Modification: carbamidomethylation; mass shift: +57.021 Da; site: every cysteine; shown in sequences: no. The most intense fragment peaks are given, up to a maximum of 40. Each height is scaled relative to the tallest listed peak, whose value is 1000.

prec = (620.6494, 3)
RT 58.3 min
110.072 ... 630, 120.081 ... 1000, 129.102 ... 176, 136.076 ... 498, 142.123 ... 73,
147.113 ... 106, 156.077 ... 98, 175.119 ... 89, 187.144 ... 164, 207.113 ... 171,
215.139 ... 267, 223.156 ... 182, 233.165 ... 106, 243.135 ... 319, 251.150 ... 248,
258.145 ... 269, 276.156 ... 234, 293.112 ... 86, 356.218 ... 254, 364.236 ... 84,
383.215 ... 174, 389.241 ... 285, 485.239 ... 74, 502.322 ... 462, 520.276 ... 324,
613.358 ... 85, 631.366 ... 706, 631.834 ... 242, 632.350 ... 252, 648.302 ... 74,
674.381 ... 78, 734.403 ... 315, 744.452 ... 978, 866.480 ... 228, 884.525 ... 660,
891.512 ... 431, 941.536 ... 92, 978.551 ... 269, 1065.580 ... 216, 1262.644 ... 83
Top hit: LTNSSYESSFLELLEK, very strong, 99%
Share of listed intensity explained: 63% | Protein: Surfactant-associated protein 2 (SFTA2, Q6UW10) | Residues: 35-50 | Observed mass: 1858.926 Da | Order not fixed by the main ion series: L1-T2, N3-E7
Fragment matches: imm. F at 120.081; y1-18 at 129.102; imm. Y at 136.076; y1 at 147.113; a2 at 187.144; b2 at 215.139; int LE at 243.135; y2-18 at 258.145; y2 at 276.156; int YE at 293.112; int LEL at 356.218; y3 at 389.241; b5-18 at 485.239; y4 at 502.322; y5-18 at 613.358; y5 at 631.366; b6-18 at 648.302; y6 at 744.452; y7 at 891.512; y8 at 978.551; y9 at 1065.580

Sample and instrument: This one is from Homo sapiens. Fragmentation: HCD.